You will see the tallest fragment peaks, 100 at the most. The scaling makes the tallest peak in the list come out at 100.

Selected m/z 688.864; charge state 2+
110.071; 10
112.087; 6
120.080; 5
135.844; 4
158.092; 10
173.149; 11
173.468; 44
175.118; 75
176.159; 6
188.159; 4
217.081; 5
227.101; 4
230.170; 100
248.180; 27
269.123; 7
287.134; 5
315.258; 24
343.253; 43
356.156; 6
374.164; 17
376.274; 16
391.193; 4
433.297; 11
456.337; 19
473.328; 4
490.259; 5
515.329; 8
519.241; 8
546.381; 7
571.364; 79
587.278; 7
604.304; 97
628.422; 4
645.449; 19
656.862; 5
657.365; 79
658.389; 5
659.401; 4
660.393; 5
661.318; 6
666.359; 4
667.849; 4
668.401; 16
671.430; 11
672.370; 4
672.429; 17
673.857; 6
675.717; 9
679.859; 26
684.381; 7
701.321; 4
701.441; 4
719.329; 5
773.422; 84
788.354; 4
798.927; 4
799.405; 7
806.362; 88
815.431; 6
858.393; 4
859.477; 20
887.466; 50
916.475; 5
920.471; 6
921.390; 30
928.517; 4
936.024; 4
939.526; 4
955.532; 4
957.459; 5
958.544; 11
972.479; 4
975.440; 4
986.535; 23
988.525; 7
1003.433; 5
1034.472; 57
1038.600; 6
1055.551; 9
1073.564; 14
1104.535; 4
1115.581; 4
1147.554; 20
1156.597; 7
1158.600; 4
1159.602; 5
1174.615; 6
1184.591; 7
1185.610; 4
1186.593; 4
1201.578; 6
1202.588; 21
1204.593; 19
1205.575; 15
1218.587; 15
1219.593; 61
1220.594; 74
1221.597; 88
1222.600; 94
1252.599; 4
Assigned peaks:
- 175.118: y1
- 391.193: y3
- 490.259: y4
- 604.304: y5
- 719.329: y6
- 806.362: y7
- 921.390: y8
- 1034.472: y9
- 343.253: b1
- 456.337: b2
- 571.364: b3
- 773.422: b5
- 887.466: b6
- 986.535: b7
- 1073.564: b8
- 158.092: y1-NH3
- 287.134: y2-NH3
- 374.164: y3-NH3
- 587.278: y5-NH3
- 701.321: y6-H2O
- 788.354: y7-H2O
- 1055.551: b8-H2O
- 1184.591: b9-H2O
- 315.258: a1
- 958.544: a7
- 679.859: precursor-H2O++
- 217.081: int. SE
- 112.087: imm(R-NH3)
- 230.170: tag ion
Match: (tmt)-LLDSDNVSER (secure)
Monoisotopic mass: 1375.7146 Da
Intensity explained: 49%
From protein: Nucleolar protein 58 (CTHT_0006520, G0RYF6)
Protein positions: 23-32
Protein's organism: Chaetomium thermophilum
Neutral mass: 1375.713 Da
Order not fixed by the main ion series: none

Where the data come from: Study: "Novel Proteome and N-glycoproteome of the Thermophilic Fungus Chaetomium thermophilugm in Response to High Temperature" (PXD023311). The biological source of the sample is Thermochaetoides thermophila. Experimental condition: strain: CGMCC 3.17990; material: mycelium; medium: CCM medium; time: 3 days growth; temperature: 30, 50 and 55 °C mixed in one TMT set; fraction: 2. The digesting enzyme was trypsin. Instrument and fragmentation method: Q Exactive Plus, HCD.